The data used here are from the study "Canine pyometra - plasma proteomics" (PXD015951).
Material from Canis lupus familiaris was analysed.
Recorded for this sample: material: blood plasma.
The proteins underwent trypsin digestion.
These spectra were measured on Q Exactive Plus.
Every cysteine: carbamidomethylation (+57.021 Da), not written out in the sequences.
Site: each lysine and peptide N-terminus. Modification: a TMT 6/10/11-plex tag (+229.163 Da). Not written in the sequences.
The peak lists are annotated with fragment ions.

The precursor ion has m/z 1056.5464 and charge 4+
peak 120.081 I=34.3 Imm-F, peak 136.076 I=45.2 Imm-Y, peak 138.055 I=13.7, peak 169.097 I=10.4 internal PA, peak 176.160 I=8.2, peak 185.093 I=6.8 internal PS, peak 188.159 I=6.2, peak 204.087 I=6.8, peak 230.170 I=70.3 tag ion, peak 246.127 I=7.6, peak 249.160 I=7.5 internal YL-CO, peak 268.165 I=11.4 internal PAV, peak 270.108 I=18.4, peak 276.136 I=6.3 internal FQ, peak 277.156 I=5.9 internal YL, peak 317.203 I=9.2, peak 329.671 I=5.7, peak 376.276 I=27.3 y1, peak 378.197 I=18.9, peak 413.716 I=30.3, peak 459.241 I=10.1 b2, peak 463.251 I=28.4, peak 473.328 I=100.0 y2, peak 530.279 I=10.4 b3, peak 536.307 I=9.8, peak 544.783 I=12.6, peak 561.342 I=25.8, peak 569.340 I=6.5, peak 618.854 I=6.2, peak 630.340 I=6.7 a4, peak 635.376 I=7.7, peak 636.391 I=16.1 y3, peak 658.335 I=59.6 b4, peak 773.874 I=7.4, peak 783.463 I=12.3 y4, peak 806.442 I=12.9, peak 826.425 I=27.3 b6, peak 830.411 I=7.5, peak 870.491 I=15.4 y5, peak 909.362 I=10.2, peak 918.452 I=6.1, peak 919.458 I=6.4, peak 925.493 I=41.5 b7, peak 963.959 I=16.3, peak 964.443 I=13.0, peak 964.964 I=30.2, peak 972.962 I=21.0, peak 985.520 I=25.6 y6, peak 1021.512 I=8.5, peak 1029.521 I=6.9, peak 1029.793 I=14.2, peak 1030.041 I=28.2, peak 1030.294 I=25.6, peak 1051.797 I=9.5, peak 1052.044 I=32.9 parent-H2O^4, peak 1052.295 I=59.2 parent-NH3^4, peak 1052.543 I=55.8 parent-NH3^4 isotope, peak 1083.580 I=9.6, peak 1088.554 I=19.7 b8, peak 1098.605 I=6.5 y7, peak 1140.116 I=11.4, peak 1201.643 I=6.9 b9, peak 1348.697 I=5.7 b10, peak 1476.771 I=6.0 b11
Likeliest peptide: NDAQPAVYLFQPSPDQLHTGSASVVCLLN(deam)SFYPK (90%)
Mods: deamidation on N29 | Calculated mass: 4222.1451 Da | Precursor error: +2.7 ppm | Explained intensity: 61% | Bond coverage: 16 of 33 | Source protein: Ig-like domain-containing protein (A0A8I3NNP1) | Organism: Canis lupus | Neutral mass: 4222.156 Da